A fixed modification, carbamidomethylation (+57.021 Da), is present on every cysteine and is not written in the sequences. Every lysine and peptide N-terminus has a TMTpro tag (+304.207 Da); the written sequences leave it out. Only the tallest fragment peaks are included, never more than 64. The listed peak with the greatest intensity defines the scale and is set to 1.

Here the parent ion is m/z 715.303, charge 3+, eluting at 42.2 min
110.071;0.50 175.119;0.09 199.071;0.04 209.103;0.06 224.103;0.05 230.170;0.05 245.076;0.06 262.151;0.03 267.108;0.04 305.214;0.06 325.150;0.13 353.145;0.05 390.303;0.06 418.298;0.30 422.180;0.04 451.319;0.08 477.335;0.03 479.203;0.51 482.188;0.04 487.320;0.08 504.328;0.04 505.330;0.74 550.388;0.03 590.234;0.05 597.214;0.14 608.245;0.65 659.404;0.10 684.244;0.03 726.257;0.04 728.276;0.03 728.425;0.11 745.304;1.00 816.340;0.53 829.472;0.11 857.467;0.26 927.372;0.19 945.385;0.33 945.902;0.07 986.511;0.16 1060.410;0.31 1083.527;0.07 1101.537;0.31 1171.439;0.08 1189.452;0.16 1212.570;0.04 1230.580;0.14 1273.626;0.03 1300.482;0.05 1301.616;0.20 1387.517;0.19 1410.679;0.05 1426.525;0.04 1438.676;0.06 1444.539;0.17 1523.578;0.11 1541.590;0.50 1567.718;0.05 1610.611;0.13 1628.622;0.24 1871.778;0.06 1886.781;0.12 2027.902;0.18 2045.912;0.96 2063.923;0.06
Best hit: LSPGS[Phospho]EEDEAHEGCSR
Estimated probability: 0.99
Calculated mass: 2142.8850 Da
Matched intensity: 76%
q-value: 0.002
From protein: Synaptotagmin-7 (Syt7, Q62747)
Position in protein: 118-133
Protein's organism: Rattus norvegicus
Observed mass: 2142.887 Da
Cleavage: one end was not made by the enzyme
Order not shown by the fragments: P3-G4, S5-E6
Marked peaks:
110.071;0.50[immonium H] 175.119;0.09[y1] 199.071;0.04[unknown] 209.103;0.06[internal AH] 224.103;0.05[unknown] 230.170;0.05[unknown] 245.076;0.06[internal ED] 262.151;0.03[y2] 267.108;0.04[internal HE] 305.214;0.06[whole tag] 325.150;0.13[unknown] 353.145;0.05[unknown] 390.303;0.06[a1] 418.298;0.30[b1] 422.180;0.04[y3] 451.319;0.08[unknown] 477.335;0.03[a2] 479.203;0.51[y4] 482.188;0.04[unknown] 487.320;0.08[b2-H2O] 504.328;0.04[unknown] 505.330;0.74[b2] 550.388;0.03[unknown] 590.234;0.05[y5-H2O] 597.214;0.14[unknown] 608.245;0.65[y5] 659.404;0.10[b4] 684.244;0.03[unknown] 726.257;0.04[unknown] 728.276;0.03[y6-NH3] 728.425;0.11[b5-H3PO4] 745.304;1.00[y6] 816.340;0.53[y7] 829.472;0.11[unknown] 857.467;0.26[b6-H3PO4] 927.372;0.19[y8-H2O] 945.385;0.33[y8] 945.902;0.07[unknown] 986.511;0.16[b7-H3PO4] 1060.410;0.31[y9] 1083.527;0.07[unknown] 1101.537;0.31[b8-H3PO4] 1171.439;0.08[y10-H2O] 1189.452;0.16[y10] 1212.570;0.04[unknown] 1230.580;0.14[b9-H3PO4] 1273.626;0.03[unknown] 1300.482;0.05[y11-H2O] 1301.616;0.20[b10-H3PO4] 1387.517;0.19[y12-H3PO4] 1410.679;0.05[unknown] 1426.525;0.04[unknown] 1438.676;0.06[b11-H3PO4] 1444.539;0.17[y13-H3PO4] 1523.578;0.11[unknown] 1541.590;0.50[y14-H3PO4] 1567.718;0.05[b12-H3PO4] 1610.611;0.13[unknown] 1628.622;0.24[y15-H3PO4] 1871.778;0.06[unknown] 1886.781;0.12[unknown] 2027.902;0.18[unknown] 2045.912;0.96[unknown] 2063.923;0.06[unknown]

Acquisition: This sample is of Rattus norvegicus origin. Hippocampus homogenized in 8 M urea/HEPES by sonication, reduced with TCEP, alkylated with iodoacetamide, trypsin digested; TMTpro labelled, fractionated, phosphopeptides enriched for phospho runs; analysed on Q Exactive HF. Sample details: material: hippocampus; time: young adult (8 weeks old at start); extract: phosphopeptide enrichment; tmt mix: ethanol gavage and water gavage rats; fraction: 3. The enzyme used for digestion was trypsin. Acquired on Q Exactive HF.